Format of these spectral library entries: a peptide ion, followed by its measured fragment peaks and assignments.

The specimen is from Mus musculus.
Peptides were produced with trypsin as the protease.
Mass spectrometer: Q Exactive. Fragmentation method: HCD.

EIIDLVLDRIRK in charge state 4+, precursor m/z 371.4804
111.044[2]
112.087[2] immonium R-NH3
129.054[4]
129.065[10]
129.102[3] y1-H2O
147.064[2]
147.112[2] y1
175.118[4]
183.113[7]
185.165[6] int. LV-CO
197.128[32]
201.123[20] int. ID-CO
213.159[2] int. LV
215.139[16] a2
222.655[11]
225.123[5] b2-H2O
229.118[34] int. ID
243.134[10] b2
267.507[2] y6+++
268.976[2]
278.189[3] y4-NH3++
280.168[5]
285.009[27]
286.703[16] y4++
288.203[2]
310.212[4]
327.706[4]
328.202[3]
335.704[2] y5-NH3++
336.711[67]
338.207[12] b3-H2O
342.202[5] int. IID
344.216[9] y5++
355.069[35]
356.219[2] b3
358.160[4]
377.241[2]
385.217[2] int. LDR
386.245[28]
391.753[8] y6-H2O++
392.246[14] y6-NH3++
395.264[2]
400.758[100] y6++
407.228[6]
416.296[2] y3
425.237[2]
441.286[4] y7-H2O++
441.779[5] y7-NH3++
442.787[9]
450.292[48] y7++
453.233[14] b4-H2O
471.244[12] b4
491.294[2]
500.301[10]
506.834[16] y8++
542.304[4]
555.340[3] y9-H2O++
555.841[4] y9-H2O++ isotope
556.336[4] a5
564.347[22] y9++
584.327[2] b5
655.387[2]
670.399[4] y5-NH3
783.481[2] y6-NH3
Match confidence: confident

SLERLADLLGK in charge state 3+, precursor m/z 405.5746
84.081[20] immonium K-NH3
86.097[87] immonium L/I
87.056[7]
88.010[4]
89.060[8]
91.785[10]
95.086[4]
97.065[15]
99.044[7]
101.060[5]
109.065[6]
109.606[4]
109.801[3]
113.060[8]
120.081[13]
123.080[7]
128.107[5]
129.102[19] y1-H2O
130.086[13] y1-NH3
133.086[4]
147.113[12] y1
155.082[4]
161.905[4]
169.086[26]
173.128[100] a2
185.080[5]
186.123[10] y2-H2O
195.130[4]
199.180[9]
201.123[18] b2
203.636[5]
204.134[34] y2
237.127[4]
244.123[4]
279.343[4]
285.133[4]
317.217[10] y3
351.231[8]
369.242[7]
387.252[8]
430.302[7] y4
435.184[5]
443.280[7] y8++
486.268[5] b4
507.800[44] y9++
564.343[10] y10++
585.299[19]
627.231[7]
698.377[11]
785.409[6] b7
811.461[12]
812.453[5]
984.749[5]
Match confidence: confident

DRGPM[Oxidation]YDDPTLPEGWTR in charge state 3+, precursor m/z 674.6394
139.151[2]
145.602[2]
147.113[4]
158.091[2] y1-NH3
159.074[3]
159.113[3]
169.133[4]
171.113[3] int. PT-CO
175.118[7] y1
181.097[11] int. PT-H2O
187.109[3]
195.088[4]
199.108[6] int. PT
219.111[3]
226.153[4]
227.102[3] int. PE
244.166[4]
248.162[4]
257.139[9]
274.229[3]
284.122[3] int. PEG
285.133[9]
373.184[26] y6++
414.710[4]
430.230[3]
431.531[4]
508.260[4]
519.269[19] y4
523.763[6]
564.313[4]
573.246[6] b5
573.734[7] b10-H2O++
609.197[3]
616.775[6]
630.277[4] b11-H2O++
646.791[9]
648.311[10] y5
650.315[4]
651.315[4]
663.528[6]
670.783[7]
745.362[100] y6
779.842[7]
787.339[4] b7-CH4SO
851.339[7] b7
858.444[6] y7
902.364[10] b8-CH4SO
966.360[26] b8
987.407[5]
1046.529[5]
1064.540[13]
1146.457[15] b10-H2O
1147.441[6] b10-NH3
1164.475[7] b10
1211.599[6]
1277.539[5] b11
1939.912[5]
Match confidence: confident

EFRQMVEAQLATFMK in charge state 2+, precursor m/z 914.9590
129.102[43] y1-H2O
130.086[27] y1-NH3
136.075[17]
147.113[52] y1
185.127[10] int. LA
197.129[10]
210.586[9]
213.158[8]
215.138[13]
221.128[15]
235.106[13]
243.133[11]
249.123[27] a2
256.128[10]
261.157[18]
266.148[11]
268.166[21]
278.153[44] y2
302.150[11]
348.188[12]
353.214[10]
364.206[11]
425.221[43] y3
433.215[17] b3
436.064[10]
487.235[15] b8-H2O++
492.318[13]
496.232[15] b8++
517.505[16]
526.268[43] y4
550.222[12]
560.268[50] b9++
597.303[37] y5
607.799[14] b10-H2O++
616.806[38] b10++
652.321[22] b11++
673.326[13]
693.842[17] b12-H2O++
694.340[29] b12-NH3++
702.842[16] b12++
703.349[17] b12++ isotope
768.378[17] y13-NH3++
791.384[17] b6
850.434[43] y14++
905.961[65] prec-H2O++
906.455[100] prec-NH3++
909.478[15] y8
920.424[38] b7
991.470[24] b8
1091.517[17]
1097.651[18]
1109.527[15]
1119.527[59] b9
1204.612[24] a10
1205.596[23]
1232.611[26] b10
1303.643[40] b11
1386.686[25] b12-H2O
1404.699[35] b12
1405.685[18]
1523.782[18]
1551.735[22] b13
1552.752[24] b13 isotope
1682.791[24] b14
Match confidence: confident

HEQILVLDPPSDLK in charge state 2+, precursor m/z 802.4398
117.401[3]
120.081[10]
129.102[10] y1-H2O
130.688[4]
136.076[7]
143.118[12]
146.672[3]
147.113[4] y1
158.092[6]
175.119[4]
186.088[10]
227.101[5]
249.096[5] b2-H2O
258.401[4]
260.196[12] y2
267.108[21] b2
272.161[6]
303.348[4]
326.171[7] int. LDP
335.374[6]
373.986[5]
377.156[13] b3-H2O
395.167[10] b3
397.172[7] int. DPPS
464.014[5]
508.253[9] b4
510.261[7]
557.471[6]
596.411[5]
621.337[12] b5
638.341[7]
656.361[100] y6
720.409[13] b6
807.416[8]
834.489[8]
948.515[37] b8
1038.520[7]
1053.515[11]
1364.690[9]
1539.736[7]
Match confidence: confident